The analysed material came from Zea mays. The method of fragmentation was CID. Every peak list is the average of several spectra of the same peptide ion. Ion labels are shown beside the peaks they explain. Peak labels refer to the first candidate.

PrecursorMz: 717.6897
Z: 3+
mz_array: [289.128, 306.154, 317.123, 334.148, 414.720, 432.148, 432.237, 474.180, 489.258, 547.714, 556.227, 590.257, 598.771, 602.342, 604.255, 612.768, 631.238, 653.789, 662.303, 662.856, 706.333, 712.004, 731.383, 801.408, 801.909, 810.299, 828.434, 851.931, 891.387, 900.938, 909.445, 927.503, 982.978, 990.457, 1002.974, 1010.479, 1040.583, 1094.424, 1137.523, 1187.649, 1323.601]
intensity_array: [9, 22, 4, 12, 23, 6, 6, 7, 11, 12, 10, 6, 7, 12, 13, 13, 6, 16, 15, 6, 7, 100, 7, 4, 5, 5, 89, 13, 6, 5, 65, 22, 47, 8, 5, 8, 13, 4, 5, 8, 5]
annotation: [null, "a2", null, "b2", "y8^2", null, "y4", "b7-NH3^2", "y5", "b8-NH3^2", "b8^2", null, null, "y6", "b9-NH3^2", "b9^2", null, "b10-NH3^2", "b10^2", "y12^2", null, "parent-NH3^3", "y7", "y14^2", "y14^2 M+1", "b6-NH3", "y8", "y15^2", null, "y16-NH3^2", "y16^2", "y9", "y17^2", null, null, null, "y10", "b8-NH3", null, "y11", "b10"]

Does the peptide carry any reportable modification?
The answer is no.

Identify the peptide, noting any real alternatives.
* WFDTNYHFIVPELGPSTK 99%

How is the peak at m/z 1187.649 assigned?
The ion y11 gives the peak at m/z 1187.649; it corresponds to the last 11 residues (FIVPELGPSTK), charge 1+.